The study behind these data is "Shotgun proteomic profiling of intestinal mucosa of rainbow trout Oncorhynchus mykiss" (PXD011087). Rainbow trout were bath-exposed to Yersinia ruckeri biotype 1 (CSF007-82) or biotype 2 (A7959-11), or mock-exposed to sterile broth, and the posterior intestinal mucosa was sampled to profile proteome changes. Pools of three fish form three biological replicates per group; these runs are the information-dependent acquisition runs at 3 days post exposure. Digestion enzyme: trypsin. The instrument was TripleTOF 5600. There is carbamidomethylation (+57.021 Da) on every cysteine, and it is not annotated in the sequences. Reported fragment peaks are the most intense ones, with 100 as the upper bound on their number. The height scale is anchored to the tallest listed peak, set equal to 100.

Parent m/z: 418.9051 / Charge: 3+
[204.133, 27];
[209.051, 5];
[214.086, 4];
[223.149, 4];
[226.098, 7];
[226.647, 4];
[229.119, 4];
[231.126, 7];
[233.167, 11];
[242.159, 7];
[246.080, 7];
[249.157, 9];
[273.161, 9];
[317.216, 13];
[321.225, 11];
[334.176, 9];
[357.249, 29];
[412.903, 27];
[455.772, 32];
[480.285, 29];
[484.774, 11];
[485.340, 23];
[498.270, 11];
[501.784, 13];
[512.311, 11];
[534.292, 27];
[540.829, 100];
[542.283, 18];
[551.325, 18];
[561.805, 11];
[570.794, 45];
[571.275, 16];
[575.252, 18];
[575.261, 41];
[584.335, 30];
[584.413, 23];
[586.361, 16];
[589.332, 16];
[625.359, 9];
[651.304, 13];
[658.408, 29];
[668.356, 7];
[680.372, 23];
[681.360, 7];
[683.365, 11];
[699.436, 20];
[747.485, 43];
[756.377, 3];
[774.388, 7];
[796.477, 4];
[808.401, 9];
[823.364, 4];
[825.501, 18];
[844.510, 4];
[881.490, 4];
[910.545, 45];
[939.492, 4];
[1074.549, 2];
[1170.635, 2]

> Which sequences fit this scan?
#1 SSGLYYVKPLK (confidence 0.90)

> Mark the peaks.
214.086,b3-H2O
334.176,internal GLY
357.249,y3
412.903,parent-H2O³⁺
455.772,y7²⁺
485.340,y4
498.270,b9²⁺
512.311,y8²⁺
540.829,y9²⁺
584.335,y10²⁺
584.413,y5
747.485,y6
910.545,y7